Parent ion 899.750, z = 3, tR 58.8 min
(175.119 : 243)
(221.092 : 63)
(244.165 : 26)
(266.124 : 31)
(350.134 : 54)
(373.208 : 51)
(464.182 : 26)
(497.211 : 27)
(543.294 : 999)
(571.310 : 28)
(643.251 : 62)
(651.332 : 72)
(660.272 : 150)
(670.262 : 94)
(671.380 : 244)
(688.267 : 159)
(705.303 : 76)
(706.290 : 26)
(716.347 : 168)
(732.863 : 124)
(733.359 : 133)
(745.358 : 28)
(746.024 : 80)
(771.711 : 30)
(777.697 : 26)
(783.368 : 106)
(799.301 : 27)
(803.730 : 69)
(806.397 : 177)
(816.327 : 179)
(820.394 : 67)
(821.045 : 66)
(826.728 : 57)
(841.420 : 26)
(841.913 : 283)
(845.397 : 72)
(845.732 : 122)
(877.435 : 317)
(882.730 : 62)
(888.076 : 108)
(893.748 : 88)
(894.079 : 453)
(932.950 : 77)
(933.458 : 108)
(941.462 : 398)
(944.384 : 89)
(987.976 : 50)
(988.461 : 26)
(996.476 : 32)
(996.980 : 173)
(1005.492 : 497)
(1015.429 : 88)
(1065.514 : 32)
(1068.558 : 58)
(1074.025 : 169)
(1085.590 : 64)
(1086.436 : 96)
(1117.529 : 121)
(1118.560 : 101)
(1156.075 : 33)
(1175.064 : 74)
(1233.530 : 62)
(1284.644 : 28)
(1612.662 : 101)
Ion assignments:
y1 175.119
y7 671.380
y11 1085.590
y11²⁺ 543.294
y13²⁺ 651.332
y14²⁺ 732.863
y15²⁺ 806.397
y16²⁺ 841.913
y17²⁺ 877.435
y18²⁺ 941.462
y19²⁺ 1005.492
y20²⁺ 1074.025
y21²⁺ 1117.529
y24³⁺ 845.397
b2 221.092
b3 350.134
b4 464.182
b6 688.267
b7 816.327
b8 944.384
b9 1015.429
b11 1233.530
b14 1612.662
y11-NH3 1068.558
y18-NH3²⁺ 932.950
y19-H2O²⁺ 996.476
y19-NH3²⁺ 996.980
y20-NH3²⁺ 1065.514
b6-H2O 670.262
b7-NH3 799.301
a6 660.272
precursor-H2O³⁺ 893.748
precursor-NH3³⁺ 894.079
internal HQ 266.124
y14²⁺ iso1 733.359
y24³⁺ iso1 845.732
y18-NH3²⁺ iso1 933.458
Rank 1: YGENSHQQAAFYTDGSNRPGVATAR (near certain, 99%)
Molecular formula: C114H169N37O40 | Backbone bonds with an ion: 15 of 24 | Source protein: Bifunctional purine biosynthesis protein PurH (purH, Q5LN38) | Residues: 219-243 | Protein's organism: Ruegeria pomeroyi | Order taken from the database: T13-D14, G15-R18, P19-A24

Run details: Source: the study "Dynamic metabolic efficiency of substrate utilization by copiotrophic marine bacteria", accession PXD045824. Organisms in this study: Alteromonas macleodii and Ruegeria pomeroyi DSS-3. Recorded for this sample: strain: DSS-3; material: cells; medium: acetate. Proteolysis: trypsin. The instrument in this experiment was Orbitrap Fusion.